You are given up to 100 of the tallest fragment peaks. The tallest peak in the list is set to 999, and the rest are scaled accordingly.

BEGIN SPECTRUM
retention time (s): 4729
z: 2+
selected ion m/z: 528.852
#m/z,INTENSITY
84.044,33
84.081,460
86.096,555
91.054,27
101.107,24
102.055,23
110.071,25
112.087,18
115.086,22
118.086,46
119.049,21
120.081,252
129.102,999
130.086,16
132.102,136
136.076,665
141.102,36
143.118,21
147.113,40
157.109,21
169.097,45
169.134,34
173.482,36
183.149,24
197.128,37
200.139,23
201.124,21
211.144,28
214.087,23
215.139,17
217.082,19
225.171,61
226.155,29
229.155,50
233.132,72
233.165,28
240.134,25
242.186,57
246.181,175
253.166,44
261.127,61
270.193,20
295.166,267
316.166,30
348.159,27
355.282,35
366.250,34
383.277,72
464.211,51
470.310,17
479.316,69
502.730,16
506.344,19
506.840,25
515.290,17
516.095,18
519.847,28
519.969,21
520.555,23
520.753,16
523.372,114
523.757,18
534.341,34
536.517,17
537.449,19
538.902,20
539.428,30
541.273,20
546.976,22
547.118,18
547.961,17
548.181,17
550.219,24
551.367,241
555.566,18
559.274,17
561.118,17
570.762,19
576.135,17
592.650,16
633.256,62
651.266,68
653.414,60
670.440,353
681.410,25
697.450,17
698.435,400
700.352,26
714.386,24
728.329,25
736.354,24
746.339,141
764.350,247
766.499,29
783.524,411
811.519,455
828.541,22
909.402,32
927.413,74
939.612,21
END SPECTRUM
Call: RLLPAFLKV
Probability correct: 99%
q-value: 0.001
Protein: DNA-directed RNA polymerase III subunit RPC2 (POLR3B, Q9NW08)
Position in protein: 28-36
Labelled peaks: 118.086: y1; 246.181: y2; 270.193: b2; 383.277: b3; 551.367: b5; 698.435: b6; 811.519: b7; 939.612: b8; 470.310: b8++; 229.155: y2-NH3; 253.166: b2-NH3; 366.250: b3-NH3; 534.341: b5-NH3; 681.410: b6-NH3; 355.282: a3; 523.372: a5; 670.440: a6; 783.524: a7; 519.847: precursor-H2O++; 316.166: PAF internal; 84.081: immonium K-NH3; 86.096: immonium L/I; 101.107: immonium K; 112.087: immonium R-NH3; 120.081: immonium F

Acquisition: Material from Homo sapiens was analysed. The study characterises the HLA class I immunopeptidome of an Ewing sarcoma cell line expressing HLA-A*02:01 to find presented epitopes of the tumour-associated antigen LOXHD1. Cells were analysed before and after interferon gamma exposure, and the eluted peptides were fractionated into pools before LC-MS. Sample conditions: run type: fraction series; strain: SK-N-MC expressing HLA-A*02:01; material: cells; health: Ewing sarcoma; treatment: interferon gamma; dose: 100 IU/mL; time: 24 h; extract: HLA class I peptides (bb7.2 immunoprecipitation); fraction: 4. Undigested sample; no protease applied. MS/MS on Orbitrap Fusion, fragmentation by HCD.